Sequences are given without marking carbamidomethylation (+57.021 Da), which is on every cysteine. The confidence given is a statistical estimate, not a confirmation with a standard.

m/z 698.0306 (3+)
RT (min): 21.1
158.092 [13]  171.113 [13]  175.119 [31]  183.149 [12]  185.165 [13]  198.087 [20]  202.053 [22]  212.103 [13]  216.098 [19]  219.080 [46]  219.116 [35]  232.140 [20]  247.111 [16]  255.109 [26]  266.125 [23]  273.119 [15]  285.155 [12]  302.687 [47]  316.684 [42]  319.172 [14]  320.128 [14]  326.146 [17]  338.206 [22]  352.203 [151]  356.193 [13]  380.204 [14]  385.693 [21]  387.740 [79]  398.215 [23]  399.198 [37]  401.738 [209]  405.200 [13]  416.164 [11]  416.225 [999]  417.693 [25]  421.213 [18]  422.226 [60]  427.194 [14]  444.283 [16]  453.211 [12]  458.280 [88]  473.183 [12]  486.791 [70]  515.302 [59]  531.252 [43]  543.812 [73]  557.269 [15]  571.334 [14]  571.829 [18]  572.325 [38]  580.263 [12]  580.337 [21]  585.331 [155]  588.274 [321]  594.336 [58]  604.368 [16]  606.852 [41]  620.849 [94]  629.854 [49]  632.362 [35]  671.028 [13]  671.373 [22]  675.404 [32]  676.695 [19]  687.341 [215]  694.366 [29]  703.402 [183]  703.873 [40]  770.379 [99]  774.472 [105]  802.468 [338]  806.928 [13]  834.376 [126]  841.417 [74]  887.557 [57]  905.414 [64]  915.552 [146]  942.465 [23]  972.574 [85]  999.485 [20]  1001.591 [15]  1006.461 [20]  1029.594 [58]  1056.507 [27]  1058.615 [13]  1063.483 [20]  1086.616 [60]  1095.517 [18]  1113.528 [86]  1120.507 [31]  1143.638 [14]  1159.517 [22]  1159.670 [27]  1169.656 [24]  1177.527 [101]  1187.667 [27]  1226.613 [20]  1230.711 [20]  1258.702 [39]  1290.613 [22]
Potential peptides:
* AGHRPIAVLGGGTAM[Oxidation]VGDPSGR 0.99
Modified residues: oxidation on M15; Precursor error: +2.7 ppm; Matched intensity: 89%; Cleavages seen: 18 of 21; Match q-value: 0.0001; Species: Thermoclostridium stercorarium; Precursor neutral mass: 2091.070 Da
Annotated peaks: 416.225 -> y4, 802.468 -> b8, 588.274 -> y6, 687.341 -> y7, 401.738 -> b8(2+), 703.402 -> b7, 585.331 -> b13-H2O(2+), 352.203 -> b7(2+), 915.552 -> b9, 834.376 -> y8, 774.472 -> a8, 1177.527 -> y13, 770.379 -> y8-CH4SO, 620.849 -> b14-H2O(2+), 458.280 -> b9(2+), 1113.528 -> y13-CH4SO, 972.574 -> b10, 841.417 -> y9-CH4SO, 543.812 -> b12(2+), 486.791 -> b10(2+), 905.414 -> y9, 422.226 -> b4, 1086.616 -> b12, 515.302 -> b11(2+), 594.336 -> b13(2+), 1029.594 -> b11, 887.557 -> a9, 629.854 -> b14(2+), 219.080 -> AM[Oxidation] internal, 531.252 -> y5, 316.684 -> b6(2+), 1258.702 -> b14, 399.198 -> y4-NH3, 219.116 -> M[Oxidation]V-CO internal, 632.362 -> b6, 675.404 -> a7, 1120.507 -> y12, 175.119 -> y1, 694.366 -> b15-H2O(2+), 1187.667 -> b13, 1159.670 -> a13, 1056.507 -> y12-CH4SO, 417.693 -> y8(2+), 1169.656 -> b13-H2O, 398.215 -> y4-H2O, 942.465 -> y10-CH4SO, 266.125 -> b3, 1159.517 -> y13-H2O, 1290.613 -> y14, 385.693 -> y8-CH4SO(2+), 1063.483 -> y11, 198.087 -> GGT-H2O internal, 1006.461 -> y10, 1226.613 -> y14-CH4SO, 999.485 -> y11-CH4SO, 1230.711 -> a14, 232.140 -> y2, 676.695 -> precursor-CH4SO(3+), 216.098 -> GGT internal, 421.213 -> y9-CH4SO(2+), 247.111 -> M[Oxidation]V internal, 604.368 -> a6, 273.119 -> GGGT internal, 319.172 -> y3, 320.128 -> TAM[Oxidation] internal, 405.200 -> b4-NH3, 158.092 -> y1-NH3, 171.113 -> AV internal, 1058.615 -> a12, 580.263 -> y13-H2O(2+), 285.155 -> LGGG internal, 453.211 -> y9(2+)

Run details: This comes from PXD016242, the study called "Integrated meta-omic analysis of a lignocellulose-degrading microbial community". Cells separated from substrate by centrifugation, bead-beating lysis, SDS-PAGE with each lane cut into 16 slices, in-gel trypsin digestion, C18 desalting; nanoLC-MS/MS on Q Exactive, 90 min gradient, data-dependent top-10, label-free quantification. Conditions of this sample: organism: SEM1b microbial consortium (Ruminiclostridium thermocellum, Coprothermobacter proteolyticus, Methanothermobacter thermautotrophicus and others); material: cells from culture; medium: spruce cellulose medium; time: 23 h. Digestion was done with trypsin. Instrument: Q Exactive, HCD.